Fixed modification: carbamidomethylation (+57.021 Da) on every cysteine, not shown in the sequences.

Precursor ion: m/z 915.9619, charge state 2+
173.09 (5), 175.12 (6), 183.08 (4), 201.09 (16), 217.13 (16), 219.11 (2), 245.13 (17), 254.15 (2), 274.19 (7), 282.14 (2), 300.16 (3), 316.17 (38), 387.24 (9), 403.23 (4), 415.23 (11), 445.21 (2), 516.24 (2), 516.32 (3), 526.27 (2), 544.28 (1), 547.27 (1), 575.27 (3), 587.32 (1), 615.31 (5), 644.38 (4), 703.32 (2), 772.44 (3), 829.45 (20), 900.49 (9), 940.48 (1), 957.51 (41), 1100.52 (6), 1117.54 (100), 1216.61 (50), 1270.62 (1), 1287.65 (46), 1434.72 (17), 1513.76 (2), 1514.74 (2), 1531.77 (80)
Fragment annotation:
mz,ion
173.09,a2+
175.12,y1+
183.08,b2-H2O+
201.09,b2+
217.13,internal PF-CO
219.11,internal FA
245.13,internal PF
274.19,y2+
282.14,b3-H2O+
300.16,b3+
316.17,internal PFA
403.23,y3+
415.23,internal AVPF
526.27,b5-H2O+
544.28,b5+
575.27,internal PFAVC
587.32,a6+
615.31,b6+
644.38,y5+
829.45,y7+
900.49,y8+
940.48,y9-NH3+
957.51,y9+
1100.52,y10-NH3+
1117.54,y10+
1216.61,y11+
1270.62,y12-NH3+
1287.65,y12+
1434.72,y13+
1513.76,y14-H2O+
1514.74,y14-NH3+
1531.77,y14+
Peptide call: EAVPFAVCGAGQQLEVR - confident, 99%
PTMs: only the fixed ones | Elemental formula: C79H127N23O25S | Calculated mass: 1829.9094 Da | Precursor error: -0.1 ppm | Bond coverage: 13 of 16 | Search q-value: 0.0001 | Source protein: Septin (LOC113502968, A0A7E5WJQ3) | Residues: 234-250 | Precursor neutral mass: 1829.909 Da | Order taken from the database: E1-A2, G11-Q12, Q13-L14

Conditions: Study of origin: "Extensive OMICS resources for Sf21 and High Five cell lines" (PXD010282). Species listed for the study: Spodoptera frugiperda and Trichoplusia ni. The sample: strain: High Five; material: cells; extract: tryptic peptides, high pH reversed-phase prefractionated; method: MaxQuant Andromeda peak list, HCD FTMS. The proteins were cleaved with trypsin. Processing: isotope clusters collapsed and converted to charge 1; other peaks left as measured.